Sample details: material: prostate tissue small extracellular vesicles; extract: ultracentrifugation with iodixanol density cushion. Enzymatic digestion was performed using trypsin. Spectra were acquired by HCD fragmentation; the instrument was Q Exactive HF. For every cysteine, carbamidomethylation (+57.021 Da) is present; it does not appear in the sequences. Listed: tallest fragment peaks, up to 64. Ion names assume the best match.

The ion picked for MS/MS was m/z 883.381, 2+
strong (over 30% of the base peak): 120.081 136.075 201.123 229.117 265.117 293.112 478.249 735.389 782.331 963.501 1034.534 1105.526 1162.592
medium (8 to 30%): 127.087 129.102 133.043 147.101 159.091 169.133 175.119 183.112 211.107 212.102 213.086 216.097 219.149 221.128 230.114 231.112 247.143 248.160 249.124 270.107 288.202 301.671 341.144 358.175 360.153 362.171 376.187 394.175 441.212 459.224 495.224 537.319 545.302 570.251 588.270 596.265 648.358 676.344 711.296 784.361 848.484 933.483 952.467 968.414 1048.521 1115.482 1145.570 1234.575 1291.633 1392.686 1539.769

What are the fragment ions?
394.175: y3
495.224: y4
596.265: y5
711.296: y6
782.331: y7
968.414: y8
1115.482: y9
293.112: b2
129.102: y1-18
265.117: a2
212.102: int. AGT-18
230.114: int. AGT
120.081: imm F
133.043: imm C(cam)
136.075: imm Y
159.091: imm W

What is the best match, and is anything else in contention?
YEAGTEFWADTTCSK
Probability correct: 0.90